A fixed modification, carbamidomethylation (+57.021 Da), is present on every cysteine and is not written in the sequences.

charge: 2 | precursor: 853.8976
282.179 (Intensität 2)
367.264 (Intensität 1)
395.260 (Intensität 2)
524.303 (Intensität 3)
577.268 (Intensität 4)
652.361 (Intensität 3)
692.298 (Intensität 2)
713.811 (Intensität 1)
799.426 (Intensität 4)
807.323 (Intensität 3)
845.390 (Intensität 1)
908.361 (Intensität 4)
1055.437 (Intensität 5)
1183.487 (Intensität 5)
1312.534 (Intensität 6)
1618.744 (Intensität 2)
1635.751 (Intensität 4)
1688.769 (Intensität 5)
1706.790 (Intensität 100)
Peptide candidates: {"APLLEQFTDDWESR": "confident, 99%"}
PTMs: none; Chemical formula: C76H111N19O26; Theoretical neutral mass: 1705.7948 Da; Precursor error: -8.3 ppm; Intensity explained: 95%; Cleavages seen: 9 of 13; Taxon: Periconia digitata; Measured neutral mass: 1705.781 Da
Identified fragments:
m/z 577.268: y4
m/z 692.298: y5
m/z 807.323: y6
m/z 908.361: y7
m/z 1055.437: y8
m/z 1183.487: y9
m/z 1312.534: y10
m/z 1635.751: y13
m/z 282.179: b3
m/z 395.260: b4
m/z 524.303: b5
m/z 652.361: b6
m/z 799.426: b7
m/z 1618.744: y13-NH3
m/z 845.390: precursor-NH3++
m/z 1706.790: precursor

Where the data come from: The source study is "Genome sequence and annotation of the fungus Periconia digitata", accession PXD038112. Species: Periconia digitata. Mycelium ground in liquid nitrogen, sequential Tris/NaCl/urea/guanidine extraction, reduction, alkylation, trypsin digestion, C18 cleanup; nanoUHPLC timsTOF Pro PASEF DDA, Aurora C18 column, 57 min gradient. Experimental condition: strain: Y3 (CNCM I-4278); material: mycelium. Digestion protease: trypsin. Spectra from timsTOF Pro.